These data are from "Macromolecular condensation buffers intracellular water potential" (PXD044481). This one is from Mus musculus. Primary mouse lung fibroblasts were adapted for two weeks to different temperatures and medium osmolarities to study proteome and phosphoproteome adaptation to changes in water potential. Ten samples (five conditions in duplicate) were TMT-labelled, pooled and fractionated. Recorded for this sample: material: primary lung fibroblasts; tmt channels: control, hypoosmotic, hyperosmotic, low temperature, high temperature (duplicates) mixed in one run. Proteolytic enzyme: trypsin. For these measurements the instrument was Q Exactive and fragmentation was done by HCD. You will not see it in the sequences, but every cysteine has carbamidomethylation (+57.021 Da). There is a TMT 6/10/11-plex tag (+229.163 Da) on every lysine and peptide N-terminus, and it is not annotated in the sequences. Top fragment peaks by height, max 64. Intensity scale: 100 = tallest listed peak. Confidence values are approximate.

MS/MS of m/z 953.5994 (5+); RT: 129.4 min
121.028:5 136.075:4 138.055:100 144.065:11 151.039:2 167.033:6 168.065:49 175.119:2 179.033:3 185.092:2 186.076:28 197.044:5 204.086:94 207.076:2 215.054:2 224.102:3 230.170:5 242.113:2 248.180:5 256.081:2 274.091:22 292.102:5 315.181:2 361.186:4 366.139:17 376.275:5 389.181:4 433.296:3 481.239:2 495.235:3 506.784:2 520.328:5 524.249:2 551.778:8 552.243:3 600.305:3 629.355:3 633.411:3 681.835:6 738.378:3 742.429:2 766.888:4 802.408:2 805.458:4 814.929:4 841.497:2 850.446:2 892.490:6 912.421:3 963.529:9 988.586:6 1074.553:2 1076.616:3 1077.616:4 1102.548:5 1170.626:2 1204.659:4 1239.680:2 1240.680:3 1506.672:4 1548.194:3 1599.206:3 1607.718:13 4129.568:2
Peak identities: no ion series assigned
Top candidate: none found